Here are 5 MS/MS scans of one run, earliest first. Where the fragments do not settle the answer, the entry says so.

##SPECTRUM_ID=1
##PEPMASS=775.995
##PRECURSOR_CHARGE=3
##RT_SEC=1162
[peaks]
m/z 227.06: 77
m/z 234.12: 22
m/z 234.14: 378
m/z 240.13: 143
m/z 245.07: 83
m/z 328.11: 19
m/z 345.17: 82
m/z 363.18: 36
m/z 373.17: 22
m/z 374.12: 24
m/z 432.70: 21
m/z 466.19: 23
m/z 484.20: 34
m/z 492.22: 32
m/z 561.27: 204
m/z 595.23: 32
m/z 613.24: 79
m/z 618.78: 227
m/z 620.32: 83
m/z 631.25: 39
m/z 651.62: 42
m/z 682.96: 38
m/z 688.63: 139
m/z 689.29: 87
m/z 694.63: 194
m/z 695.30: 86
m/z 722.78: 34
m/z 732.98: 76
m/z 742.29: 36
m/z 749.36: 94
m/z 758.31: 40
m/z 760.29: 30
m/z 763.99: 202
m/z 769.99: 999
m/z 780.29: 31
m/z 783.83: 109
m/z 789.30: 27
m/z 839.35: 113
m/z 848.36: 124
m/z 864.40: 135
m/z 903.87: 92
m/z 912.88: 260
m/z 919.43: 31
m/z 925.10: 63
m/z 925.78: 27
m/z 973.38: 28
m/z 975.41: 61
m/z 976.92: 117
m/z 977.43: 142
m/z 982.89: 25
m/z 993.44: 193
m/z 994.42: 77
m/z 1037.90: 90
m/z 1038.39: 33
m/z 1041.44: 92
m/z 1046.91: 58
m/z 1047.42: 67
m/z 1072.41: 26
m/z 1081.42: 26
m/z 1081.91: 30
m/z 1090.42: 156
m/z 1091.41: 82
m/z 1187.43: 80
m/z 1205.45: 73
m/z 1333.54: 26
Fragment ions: none
Possible identities: unassigned

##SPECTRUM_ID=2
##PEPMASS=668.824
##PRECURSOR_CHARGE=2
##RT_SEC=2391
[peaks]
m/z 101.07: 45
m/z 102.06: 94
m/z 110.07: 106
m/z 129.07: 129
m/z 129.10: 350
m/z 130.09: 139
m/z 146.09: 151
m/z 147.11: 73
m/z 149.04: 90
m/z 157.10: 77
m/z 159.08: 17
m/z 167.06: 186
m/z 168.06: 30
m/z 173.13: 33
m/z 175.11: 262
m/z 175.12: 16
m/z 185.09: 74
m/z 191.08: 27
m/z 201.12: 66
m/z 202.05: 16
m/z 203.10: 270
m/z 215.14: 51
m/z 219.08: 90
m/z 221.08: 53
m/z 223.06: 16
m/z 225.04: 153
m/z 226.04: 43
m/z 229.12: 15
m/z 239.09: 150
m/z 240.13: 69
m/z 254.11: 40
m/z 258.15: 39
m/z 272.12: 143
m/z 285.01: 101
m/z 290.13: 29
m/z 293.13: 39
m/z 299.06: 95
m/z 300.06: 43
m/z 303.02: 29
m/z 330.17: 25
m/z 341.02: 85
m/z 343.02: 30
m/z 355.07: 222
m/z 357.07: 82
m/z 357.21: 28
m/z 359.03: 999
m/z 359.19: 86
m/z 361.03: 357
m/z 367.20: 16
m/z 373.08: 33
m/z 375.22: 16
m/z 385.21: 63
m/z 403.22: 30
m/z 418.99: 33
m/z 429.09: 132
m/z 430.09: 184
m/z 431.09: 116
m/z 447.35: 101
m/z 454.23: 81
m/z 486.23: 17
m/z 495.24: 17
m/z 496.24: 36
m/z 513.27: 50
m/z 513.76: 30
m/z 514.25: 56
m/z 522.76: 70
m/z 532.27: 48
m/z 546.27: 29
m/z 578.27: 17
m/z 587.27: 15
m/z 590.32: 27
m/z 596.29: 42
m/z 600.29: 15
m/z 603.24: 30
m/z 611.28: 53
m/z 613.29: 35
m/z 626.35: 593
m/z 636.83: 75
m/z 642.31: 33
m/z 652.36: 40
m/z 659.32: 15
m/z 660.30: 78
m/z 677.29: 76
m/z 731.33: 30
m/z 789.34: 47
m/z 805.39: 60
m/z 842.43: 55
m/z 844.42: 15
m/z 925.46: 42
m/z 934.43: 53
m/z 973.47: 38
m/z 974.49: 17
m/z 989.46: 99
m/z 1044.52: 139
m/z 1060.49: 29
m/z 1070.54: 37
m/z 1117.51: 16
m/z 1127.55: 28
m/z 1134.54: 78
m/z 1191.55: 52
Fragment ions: none
Possible identities: not identified

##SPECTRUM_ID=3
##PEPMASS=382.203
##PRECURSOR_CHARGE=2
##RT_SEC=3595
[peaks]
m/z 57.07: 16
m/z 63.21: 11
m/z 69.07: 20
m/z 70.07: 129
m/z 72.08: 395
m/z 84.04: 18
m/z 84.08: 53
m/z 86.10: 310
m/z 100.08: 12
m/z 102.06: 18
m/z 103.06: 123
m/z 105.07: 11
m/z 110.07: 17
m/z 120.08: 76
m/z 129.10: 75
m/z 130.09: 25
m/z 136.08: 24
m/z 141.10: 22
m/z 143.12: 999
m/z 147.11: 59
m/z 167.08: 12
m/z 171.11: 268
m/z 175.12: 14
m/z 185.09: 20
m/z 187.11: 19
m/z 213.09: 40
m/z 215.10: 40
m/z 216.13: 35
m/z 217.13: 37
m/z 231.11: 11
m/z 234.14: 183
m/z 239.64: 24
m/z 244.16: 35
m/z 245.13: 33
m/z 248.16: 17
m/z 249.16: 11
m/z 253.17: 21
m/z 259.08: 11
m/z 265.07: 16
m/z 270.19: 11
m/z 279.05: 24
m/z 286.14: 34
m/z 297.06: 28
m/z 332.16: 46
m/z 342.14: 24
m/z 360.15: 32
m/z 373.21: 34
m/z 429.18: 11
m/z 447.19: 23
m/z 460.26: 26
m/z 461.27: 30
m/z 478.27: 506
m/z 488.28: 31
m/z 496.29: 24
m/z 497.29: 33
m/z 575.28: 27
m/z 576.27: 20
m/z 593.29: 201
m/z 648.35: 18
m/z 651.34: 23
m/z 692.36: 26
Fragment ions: [(70.07, "P immonium"), (72.08, "V immonium"), (84.08, "K-17 immonium"), (120.08, "F immonium"), (129.10, "y1-18"), (130.09, "y1-17"), (143.12, "a2"), (147.11, "y1"), (171.11, "b2"), (185.09, "internal-DP-28"), (187.11, "internal-VD-28"), (213.09, "internal-DP"), (215.10, "internal-VD"), (216.13, "y2-18"), (217.13, "internal-PF-28"), (234.14, "y2"), (239.64, "y4^2"), (245.13, "internal-PF"), (286.14, "b3"), (332.16, "internal-PFS"), (360.15, "internal-DPF"), (447.19, "internal-DPFS"), (460.26, "y4-18"), (478.27, "y4"), (575.28, "y5-18"), (593.29, "y5"), (692.36, "y6")]
Possible identities: {"AVDPFSK": "70%"}

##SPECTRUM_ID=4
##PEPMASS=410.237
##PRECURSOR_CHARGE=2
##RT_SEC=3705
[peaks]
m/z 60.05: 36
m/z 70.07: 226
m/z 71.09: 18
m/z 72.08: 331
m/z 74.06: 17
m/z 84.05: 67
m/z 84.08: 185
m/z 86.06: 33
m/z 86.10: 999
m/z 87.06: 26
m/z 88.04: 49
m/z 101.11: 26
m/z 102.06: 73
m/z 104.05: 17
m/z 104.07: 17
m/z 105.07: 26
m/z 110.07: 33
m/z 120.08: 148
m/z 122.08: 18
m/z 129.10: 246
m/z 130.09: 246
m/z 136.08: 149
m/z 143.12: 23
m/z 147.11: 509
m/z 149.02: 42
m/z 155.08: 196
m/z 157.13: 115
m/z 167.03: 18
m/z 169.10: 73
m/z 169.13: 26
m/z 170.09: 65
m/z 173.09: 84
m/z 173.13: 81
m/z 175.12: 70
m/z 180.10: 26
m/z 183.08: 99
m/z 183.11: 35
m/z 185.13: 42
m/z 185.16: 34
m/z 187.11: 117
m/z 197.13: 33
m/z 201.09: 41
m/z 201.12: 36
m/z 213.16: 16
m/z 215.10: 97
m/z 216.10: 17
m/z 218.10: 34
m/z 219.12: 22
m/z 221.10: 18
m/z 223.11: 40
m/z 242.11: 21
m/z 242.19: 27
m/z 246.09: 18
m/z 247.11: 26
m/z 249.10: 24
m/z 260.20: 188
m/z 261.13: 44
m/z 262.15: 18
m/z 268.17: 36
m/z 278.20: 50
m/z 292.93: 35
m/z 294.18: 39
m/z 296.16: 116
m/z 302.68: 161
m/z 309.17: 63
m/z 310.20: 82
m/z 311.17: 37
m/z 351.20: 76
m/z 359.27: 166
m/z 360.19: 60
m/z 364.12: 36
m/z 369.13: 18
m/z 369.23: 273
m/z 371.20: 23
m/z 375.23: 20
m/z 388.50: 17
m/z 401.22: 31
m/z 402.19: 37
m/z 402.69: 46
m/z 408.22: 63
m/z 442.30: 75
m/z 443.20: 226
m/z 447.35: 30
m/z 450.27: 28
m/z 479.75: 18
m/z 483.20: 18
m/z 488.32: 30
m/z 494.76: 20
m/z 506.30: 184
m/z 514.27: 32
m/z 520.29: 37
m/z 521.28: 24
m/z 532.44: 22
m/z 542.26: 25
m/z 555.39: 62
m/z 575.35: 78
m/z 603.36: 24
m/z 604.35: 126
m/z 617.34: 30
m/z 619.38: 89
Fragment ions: [(72.08, "V immonium"), (84.05, "E-18 immonium"), (84.08, "K-17 immonium"), (86.10, "L/I immonium"), (101.11, "K immonium"), (102.06, "a1"), (104.05, "M immonium"), (129.10, "y1-18"), (130.09, "y1-17"), (147.11, "y1"), (157.13, "internal-AL-28"), (173.09, "a2"), (183.08, "b2-18"), (185.13, "internal-AL"), (185.16, "internal-VL-28"), (201.09, "b2"), (213.16, "internal-VL"), (219.12, "internal-M(ox)V-28"), (242.19, "y2-18"), (247.11, "internal-M(ox)V"), (260.20, "y2"), (261.13, "internal-LM(ox)"), (278.20, "y5-64^2"), (296.16, "b3-18"), (310.20, "y5^2"), (359.27, "y3"), (442.30, "y4-64"), (443.20, "b4-18"), (506.30, "y4"), (542.26, "b5-18"), (555.39, "y5-64"), (619.38, "y5")]
Possible identities: {"EALM(ox)VLK": "85%"}
Explained intensity: 56%; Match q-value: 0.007

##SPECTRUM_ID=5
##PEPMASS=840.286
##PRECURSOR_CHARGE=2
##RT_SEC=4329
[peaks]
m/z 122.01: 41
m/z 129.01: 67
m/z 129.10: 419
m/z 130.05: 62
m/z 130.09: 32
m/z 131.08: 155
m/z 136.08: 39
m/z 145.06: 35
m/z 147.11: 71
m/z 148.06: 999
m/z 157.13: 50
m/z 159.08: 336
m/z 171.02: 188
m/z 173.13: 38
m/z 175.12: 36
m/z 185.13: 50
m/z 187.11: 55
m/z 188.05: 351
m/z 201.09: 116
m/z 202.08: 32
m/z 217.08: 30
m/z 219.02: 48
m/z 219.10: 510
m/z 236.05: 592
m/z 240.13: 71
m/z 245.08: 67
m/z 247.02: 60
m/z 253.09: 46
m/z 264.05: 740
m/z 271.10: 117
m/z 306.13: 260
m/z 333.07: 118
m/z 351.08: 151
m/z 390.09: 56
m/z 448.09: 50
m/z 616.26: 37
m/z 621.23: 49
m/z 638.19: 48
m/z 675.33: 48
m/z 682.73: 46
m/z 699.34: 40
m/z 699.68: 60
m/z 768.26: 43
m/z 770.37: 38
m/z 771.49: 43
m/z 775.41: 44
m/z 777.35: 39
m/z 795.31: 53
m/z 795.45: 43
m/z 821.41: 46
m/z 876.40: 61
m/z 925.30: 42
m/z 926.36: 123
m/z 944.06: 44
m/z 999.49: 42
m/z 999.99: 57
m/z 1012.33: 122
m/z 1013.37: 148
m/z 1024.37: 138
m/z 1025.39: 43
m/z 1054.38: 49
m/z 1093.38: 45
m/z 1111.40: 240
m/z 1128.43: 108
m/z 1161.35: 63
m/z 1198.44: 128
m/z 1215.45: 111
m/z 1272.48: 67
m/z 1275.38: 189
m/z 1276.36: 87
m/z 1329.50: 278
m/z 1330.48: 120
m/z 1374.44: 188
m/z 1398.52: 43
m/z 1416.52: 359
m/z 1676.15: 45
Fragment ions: [(130.05, "y1-18"), (131.08, "internal-SA-28"), (145.06, "internal-SG"), (148.06, "y1"), (159.08, "internal-SA"), (187.11, "internal-VS"), (201.09, "y2-18"), (202.08, "internal-SGG"), (217.08, "internal-ED-28"), (219.10, "y2"), (236.05, "a2"), (245.08, "internal-ED"), (247.02, "b2-17"), (264.05, "b2"), (306.13, "y3"), (333.07, "b3-18"), (351.08, "b3"), (390.09, "b4-18"), (448.09, "b5-17"), (638.19, "b12^2"), (926.36, "y8"), (1111.40, "y10-17"), (1128.43, "y10"), (1215.45, "y11"), (1272.48, "y12"), (1275.38, "b12"), (1329.50, "y13"), (1374.44, "b13"), (1398.52, "y14-18"), (1416.52, "y14")]
Possible identities: {"NC[+45.9877]SGGSDSC[+45.9877]KEDVSAE": "90%"}

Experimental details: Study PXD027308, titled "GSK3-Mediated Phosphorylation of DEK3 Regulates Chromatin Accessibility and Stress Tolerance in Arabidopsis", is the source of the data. The sample was prepared from Arabidopsis thaliana. Protein cleavage by trypsin. Spectra were recorded on Q Exactive using HCD fragmentation.